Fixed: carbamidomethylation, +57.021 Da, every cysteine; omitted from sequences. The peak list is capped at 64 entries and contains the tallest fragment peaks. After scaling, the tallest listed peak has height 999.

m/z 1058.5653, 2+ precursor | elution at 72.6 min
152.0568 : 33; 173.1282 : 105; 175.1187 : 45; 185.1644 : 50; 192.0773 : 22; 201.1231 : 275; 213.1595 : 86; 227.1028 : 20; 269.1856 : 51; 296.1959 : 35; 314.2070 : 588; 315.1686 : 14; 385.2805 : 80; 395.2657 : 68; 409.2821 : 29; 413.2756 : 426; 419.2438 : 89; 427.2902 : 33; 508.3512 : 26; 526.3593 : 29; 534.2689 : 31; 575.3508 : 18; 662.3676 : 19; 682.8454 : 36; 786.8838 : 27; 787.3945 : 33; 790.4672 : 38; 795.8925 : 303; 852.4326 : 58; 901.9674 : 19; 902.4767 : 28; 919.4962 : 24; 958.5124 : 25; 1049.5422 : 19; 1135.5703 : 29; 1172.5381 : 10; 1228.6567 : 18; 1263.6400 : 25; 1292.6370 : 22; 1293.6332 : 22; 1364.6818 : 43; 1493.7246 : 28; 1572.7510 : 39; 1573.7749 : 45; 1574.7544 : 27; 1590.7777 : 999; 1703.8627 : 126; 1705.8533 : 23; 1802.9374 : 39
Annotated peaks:
175.1187,y1
419.2438,y3
534.2689,y4
662.3676,y5
790.4672,y6
919.4962,y7
1135.5703,y9
1263.6400,y10
1364.6818,y11
682.8454,y11²⁺
1493.7246,y12
1590.7777,y13
795.8925,y13²⁺
1703.8627,y14
852.4326,y14²⁺
1802.9374,y15
901.9674,y15²⁺
958.5124,y16²⁺
201.1231,b2
314.2070,b3
413.2756,b4
526.3593,b5
902.4767,y7-NH3
786.8838,y13-H2O²⁺
296.1959,b3-H2O
395.2657,b4-H2O
508.3512,b5-H2O
173.1282,a2
385.2805,a4
185.1644,VI-CO internal
213.1595,VI internal
227.1028,PE internal
ID: TVIVIPETQSEEKKDMLR
Estimated probability: 99%
Modifications: none | Calculated mass: 2115.1246 Da | Precursor error: -4.0 ppm | Bond coverage: 14 of 17 | Source protein: Pyridoxal-phosphate dependent enzyme (SPO1921, Q5LS49) | Protein's organism: Ruegeria pomeroyi | Neutral mass: 2115.116 Da

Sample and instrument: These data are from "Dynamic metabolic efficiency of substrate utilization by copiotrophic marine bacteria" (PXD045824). Organisms in this study: Alteromonas macleodii and Ruegeria pomeroyi DSS-3. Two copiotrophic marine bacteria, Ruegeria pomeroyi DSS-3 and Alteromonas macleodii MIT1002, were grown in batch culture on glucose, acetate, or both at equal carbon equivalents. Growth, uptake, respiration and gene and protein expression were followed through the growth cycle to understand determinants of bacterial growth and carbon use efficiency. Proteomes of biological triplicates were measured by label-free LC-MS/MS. Experimental condition: strain: DSS-3; material: cells; medium: glucose + acetate. The sample was digested using trypsin. Measurements were performed with Orbitrap Fusion as the instrument.